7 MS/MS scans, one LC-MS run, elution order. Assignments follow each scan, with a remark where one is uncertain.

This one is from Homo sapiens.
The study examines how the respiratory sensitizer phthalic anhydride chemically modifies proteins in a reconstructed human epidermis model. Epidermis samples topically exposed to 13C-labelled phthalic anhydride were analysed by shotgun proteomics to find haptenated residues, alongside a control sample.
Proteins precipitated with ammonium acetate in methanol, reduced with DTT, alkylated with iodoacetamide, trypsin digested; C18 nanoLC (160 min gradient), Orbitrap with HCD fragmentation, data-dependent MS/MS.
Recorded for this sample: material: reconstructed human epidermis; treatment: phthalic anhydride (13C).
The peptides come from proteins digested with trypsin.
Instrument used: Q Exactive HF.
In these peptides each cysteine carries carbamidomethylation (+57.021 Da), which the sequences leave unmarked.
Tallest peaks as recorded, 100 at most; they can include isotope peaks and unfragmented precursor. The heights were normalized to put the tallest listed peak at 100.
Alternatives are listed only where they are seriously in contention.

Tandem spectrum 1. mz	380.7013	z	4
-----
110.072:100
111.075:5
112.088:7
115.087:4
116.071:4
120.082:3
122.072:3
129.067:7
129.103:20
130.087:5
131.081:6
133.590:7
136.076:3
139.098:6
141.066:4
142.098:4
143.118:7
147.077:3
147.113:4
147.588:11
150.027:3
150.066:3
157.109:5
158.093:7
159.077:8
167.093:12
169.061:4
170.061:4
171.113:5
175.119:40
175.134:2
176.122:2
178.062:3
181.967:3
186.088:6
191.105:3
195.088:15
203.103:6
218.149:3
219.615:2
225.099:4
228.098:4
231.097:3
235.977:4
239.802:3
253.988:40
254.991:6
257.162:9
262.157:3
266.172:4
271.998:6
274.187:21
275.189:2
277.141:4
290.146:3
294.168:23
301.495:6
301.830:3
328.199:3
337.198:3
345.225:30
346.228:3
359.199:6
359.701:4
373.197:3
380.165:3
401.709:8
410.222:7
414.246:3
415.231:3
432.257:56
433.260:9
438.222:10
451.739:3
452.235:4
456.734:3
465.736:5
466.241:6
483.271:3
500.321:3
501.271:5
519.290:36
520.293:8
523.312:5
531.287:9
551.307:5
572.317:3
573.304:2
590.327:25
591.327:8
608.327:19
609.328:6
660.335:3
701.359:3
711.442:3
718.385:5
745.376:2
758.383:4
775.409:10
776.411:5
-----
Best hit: unknown

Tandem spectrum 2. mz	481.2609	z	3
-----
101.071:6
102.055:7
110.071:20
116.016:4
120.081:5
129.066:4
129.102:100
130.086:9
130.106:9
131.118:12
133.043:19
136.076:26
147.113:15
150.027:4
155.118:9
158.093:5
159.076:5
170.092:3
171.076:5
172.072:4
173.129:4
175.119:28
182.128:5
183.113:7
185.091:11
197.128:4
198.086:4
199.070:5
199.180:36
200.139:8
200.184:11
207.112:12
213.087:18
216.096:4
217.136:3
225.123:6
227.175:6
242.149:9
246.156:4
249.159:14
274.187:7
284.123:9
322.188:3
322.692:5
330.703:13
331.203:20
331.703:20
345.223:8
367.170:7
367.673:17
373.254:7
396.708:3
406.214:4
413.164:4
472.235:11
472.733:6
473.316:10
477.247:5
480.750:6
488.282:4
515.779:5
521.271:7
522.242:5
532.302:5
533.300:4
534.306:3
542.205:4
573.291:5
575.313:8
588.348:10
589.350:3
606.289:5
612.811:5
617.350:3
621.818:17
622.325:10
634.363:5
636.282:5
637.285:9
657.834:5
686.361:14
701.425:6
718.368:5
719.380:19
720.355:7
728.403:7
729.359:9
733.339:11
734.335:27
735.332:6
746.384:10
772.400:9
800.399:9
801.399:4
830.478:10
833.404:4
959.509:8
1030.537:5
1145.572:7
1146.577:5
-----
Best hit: KAPDAEELDKVAR, 99%
Ion assignments: y(1) 175.119; y(2) 246.156; y(3) 345.223; y(4) 473.316; y(5) 588.348; y(6) 701.425; y(7) 830.478; y(8) 959.509; y(9) 1030.537; y(9)++ 515.779; y(10) 1145.572; y(10)++ 573.291; y(11)++ 621.818; b(2) 200.139; y(1)-NH3 158.093; y(11)-H2O++ 612.811; b(2)-H2O 182.128; b(2)-NH3 183.113; Imm-E 102.055; y(5) iso1 589.350; y(11)++ iso1 622.325; y(10) iso1 1146.577

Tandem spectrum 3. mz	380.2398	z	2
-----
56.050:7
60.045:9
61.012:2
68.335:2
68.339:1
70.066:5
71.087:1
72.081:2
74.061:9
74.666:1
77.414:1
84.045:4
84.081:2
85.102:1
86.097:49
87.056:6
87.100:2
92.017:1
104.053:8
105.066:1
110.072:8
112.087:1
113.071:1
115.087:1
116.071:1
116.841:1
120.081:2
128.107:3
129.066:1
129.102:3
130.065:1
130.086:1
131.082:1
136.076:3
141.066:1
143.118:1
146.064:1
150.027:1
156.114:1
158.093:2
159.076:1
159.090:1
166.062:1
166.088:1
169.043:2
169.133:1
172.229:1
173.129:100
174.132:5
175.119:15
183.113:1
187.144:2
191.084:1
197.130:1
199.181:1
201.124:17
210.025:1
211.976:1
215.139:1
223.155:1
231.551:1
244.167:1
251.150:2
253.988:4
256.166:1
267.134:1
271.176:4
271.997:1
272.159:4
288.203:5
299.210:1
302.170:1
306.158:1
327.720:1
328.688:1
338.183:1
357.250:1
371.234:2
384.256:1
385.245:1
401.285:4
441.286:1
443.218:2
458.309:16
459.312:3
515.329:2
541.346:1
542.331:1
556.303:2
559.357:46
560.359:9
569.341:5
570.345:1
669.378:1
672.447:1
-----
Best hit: SLTGLIR, 99%
Ion assignments: y(1) 175.119; y(2) 288.203; y(3) 401.285; y(4) 458.309; y(5) 559.357; y(6) 672.447; b(2) 201.124; b(3) 302.170; y(1)-NH3 158.093; y(2)-NH3 271.176; y(4)-NH3 441.286; y(5)-H2O 541.346; y(5)-NH3 542.331; y(6)-H2O++ 327.720; b(2)-H2O 183.113; a(1) 60.045; a(2) 173.129; prec-H2O++ 371.234; internal TG-CO 131.082; internal TG-H2O 141.066; internal TG 159.076; internal LT-CO 187.144; internal LT-H2O 197.130; internal LT 215.139; internal LTG 272.159; internal LTGL 385.245; Imm-T 74.061; Imm-L/I 86.097; Imm-R-NH3 112.087; Imm-L/I iso1 87.100; a(2) iso1 174.132; y(4) iso1 459.312; y(5) iso1 560.359

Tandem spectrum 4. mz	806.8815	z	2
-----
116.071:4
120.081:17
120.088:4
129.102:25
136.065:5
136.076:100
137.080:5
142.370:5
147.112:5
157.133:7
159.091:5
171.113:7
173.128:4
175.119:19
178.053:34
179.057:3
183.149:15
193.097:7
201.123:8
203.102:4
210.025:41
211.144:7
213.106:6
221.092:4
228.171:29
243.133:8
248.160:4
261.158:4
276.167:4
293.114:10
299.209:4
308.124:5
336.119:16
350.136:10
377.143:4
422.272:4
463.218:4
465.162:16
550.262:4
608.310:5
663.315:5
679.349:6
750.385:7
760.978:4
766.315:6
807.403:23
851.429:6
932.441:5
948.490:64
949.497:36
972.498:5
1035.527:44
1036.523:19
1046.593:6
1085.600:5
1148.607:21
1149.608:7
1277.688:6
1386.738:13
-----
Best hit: no confident match

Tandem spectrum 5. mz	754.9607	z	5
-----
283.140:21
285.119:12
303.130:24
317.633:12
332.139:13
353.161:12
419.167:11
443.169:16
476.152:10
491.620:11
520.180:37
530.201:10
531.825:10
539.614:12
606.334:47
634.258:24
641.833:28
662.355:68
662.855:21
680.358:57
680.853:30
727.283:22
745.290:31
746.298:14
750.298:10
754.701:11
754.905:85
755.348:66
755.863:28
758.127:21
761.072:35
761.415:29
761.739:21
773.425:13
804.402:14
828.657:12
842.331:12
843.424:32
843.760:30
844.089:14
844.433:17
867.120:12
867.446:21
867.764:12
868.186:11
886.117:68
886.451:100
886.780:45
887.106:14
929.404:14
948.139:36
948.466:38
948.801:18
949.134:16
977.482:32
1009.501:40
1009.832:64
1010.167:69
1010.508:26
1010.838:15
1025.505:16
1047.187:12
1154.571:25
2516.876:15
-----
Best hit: SQSCGPQPSWGASCPELRPHVEPRPLPSFCPPR, 90%
Ion assignments: y(11)++ 662.355; y(19)+++ 761.072; y(21)+++ 843.424; y(22)+++ 867.120; y(23)+++ 886.117; y(24)+++ 948.139; y(26)+++ 1009.501; b(3) 303.130; b(5) 520.180; b(7) 745.290; b(8) 842.331; b(3)-H2O 285.119; b(7)-H2O 727.283; internal GPQ 283.140; internal CGPQ 443.169; y(11)++ iso1 662.855; b(7) iso1 746.298; y(21)+++ iso1 843.760; y(21)+++ iso2 844.089; y(23)+++ iso1 886.451; y(23)+++ iso2 886.780; y(24)+++ iso1 948.466; y(24)+++ iso2 948.801; y(24)+++ iso3 949.134; y(26)+++ iso1 1009.832; y(26)+++ iso2 1010.167; y(26)+++ iso3 1010.508

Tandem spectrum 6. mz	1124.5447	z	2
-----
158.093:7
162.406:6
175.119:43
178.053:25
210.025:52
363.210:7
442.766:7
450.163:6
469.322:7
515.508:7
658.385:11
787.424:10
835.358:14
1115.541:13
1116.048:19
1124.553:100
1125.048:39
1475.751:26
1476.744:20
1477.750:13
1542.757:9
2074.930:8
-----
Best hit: QYREEEQLQQEEEQLLR, 90%
Ion assignments: y(1) 175.119; y(5) 658.385; y(6) 787.424; y(12) 1542.757; b(6) 835.358; y(1)-NH3 158.093; prec-H2O++ 1115.541; prec-H2O++ iso1 1116.048

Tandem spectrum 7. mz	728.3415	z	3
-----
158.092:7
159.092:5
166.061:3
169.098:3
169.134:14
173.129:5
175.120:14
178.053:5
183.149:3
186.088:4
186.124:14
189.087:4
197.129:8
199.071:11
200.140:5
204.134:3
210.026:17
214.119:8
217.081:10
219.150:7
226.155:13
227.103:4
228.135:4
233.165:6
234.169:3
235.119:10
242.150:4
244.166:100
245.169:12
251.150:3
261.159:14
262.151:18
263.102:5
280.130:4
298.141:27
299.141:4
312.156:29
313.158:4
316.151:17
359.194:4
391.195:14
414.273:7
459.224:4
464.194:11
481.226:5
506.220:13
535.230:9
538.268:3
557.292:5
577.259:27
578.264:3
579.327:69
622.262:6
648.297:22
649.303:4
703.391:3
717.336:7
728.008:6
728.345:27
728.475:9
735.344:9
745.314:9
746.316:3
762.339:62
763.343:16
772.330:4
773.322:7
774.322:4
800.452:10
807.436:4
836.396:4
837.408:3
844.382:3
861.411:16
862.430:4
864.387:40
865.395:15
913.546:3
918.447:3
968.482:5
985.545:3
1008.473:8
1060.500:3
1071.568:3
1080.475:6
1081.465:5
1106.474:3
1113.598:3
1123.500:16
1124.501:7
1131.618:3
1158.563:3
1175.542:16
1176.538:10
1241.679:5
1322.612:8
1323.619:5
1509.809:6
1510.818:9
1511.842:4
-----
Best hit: YYHASLEPVDFVNAADESR, 99%
Ion assignments: y(1) 175.120; y(2) 262.151; y(3) 391.195; y(4) 506.220; y(5) 577.259; y(6) 648.297; y(7) 762.339; y(8) 861.411; y(9) 1008.473; y(10) 1123.500; b(3) 464.194; b(4) 535.230; b(5) 622.262; b(6) 735.344; b(7) 864.387; b(8)++ 481.226; b(9) 1060.500; b(10) 1175.542; b(11) 1322.612; y(1)-NH3 158.092; y(5)-H2O++ 280.130; y(7)-NH3 745.314; y(8)-NH3 844.382; y(10)-NH3 1106.474; b(6)-H2O 717.336; a(7) 836.396; prec+++ 728.345; internal PVD 312.156; internal PVDF 459.224; internal PVD iso1 313.158; y(5) iso1 578.264; y(6) iso1 649.303; y(7)-NH3 iso1 746.316; y(7) iso1 763.343; b(7) iso1 865.395; y(10) iso1 1124.501; b(10) iso1 1176.538; b(11) iso1 1323.619